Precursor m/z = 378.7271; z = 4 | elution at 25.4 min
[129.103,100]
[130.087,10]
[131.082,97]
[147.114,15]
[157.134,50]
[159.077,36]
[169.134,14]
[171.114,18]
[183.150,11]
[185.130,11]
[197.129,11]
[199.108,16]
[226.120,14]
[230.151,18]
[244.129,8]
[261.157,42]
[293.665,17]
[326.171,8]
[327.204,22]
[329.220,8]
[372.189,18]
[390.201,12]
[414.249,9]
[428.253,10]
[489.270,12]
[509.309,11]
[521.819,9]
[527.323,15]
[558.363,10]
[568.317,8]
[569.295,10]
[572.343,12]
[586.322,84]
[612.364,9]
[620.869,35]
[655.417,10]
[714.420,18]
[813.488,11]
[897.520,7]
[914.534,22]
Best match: SALPTKTVKPVENK
Chance of being right: 99%
Close rivals: none
Formula: C67H118N18O21
Calculated monoisotopic mass: 1510.8719 Da
Protein match: Zinc finger HIT domain-containing protein 3 (ZNHIT3, Q15649)
Protein positions: 55-68
Measured neutral mass: 1510.879 Da
Order not fixed by the main ion series: S1-A2
Matched peaks: 129.103 y1-H2O | 130.087 y1-NH3 | 131.082 y2²⁺ | 147.114 y1 | 157.134 internal AL-CO | 159.077 b2 | 169.134 internal PV-CO | 171.114 internal PT-CO | 185.130 internal AL | 197.129 internal PV | 199.108 internal PT | 230.151 internal TK | 244.129 y2-NH3 | 261.157 y2 | 293.665 y5²⁺ | 326.171 internal PVE | 327.204 internal PTK | 329.220 internal KTV | 372.189 y3-H2O | 390.201 y3 | 414.249 y11³⁺ | 428.253 internal PTKT | 489.270 y4 | 521.819 y9²⁺ | 527.323 internal PTKTV | 568.317 y5-H2O | 569.295 y5-NH3 | 572.343 y10²⁺ | 586.322 y5 | 620.869 y11²⁺ | 655.417 internal PTKTVK | 714.420 y6 | 813.488 y7 | 914.534 y8

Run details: This one is from Homo sapiens. For digestion, trypsin was used. Dissociation method: HCD.